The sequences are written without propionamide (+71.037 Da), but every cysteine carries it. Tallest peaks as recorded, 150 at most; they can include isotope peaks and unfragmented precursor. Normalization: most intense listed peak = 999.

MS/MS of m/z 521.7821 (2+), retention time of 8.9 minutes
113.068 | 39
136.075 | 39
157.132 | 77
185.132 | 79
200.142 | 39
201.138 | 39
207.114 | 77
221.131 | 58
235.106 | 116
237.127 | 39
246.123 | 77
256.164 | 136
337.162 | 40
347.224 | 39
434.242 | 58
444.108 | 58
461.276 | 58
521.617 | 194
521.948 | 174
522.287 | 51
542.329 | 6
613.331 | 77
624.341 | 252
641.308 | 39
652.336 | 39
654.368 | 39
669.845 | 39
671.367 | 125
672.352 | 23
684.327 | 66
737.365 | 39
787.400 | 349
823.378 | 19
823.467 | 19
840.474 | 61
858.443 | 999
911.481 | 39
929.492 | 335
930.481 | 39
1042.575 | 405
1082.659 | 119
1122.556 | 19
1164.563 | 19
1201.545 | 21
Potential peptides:
  LAAYYNSLK (99%)
Modifications: none; Calculated monoisotopic mass: 1041.5495 Da; Cleavages seen: 6 of 8; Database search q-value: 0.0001; Protein match: Glutathione S-transferase rho (A0A8P4G7K0); Residues: 169-177; Stretches of unproven order: S7-K9
Peak identities: 136.08 imm(Y), 157.13 a2, 185.13 b2, 256.16 b3, 347.22 y3, 461.28 y4, 624.34 y5, 787.40 y6, 858.44 y7, 911.48 y8-H2O, 929.49 y8

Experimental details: Sample origin: Dicentrarchus labrax. Sample conditions: run type: pooled QC. The proteins were cleaved with trypsin. Measurements were performed with TripleTOF 5600 as the instrument.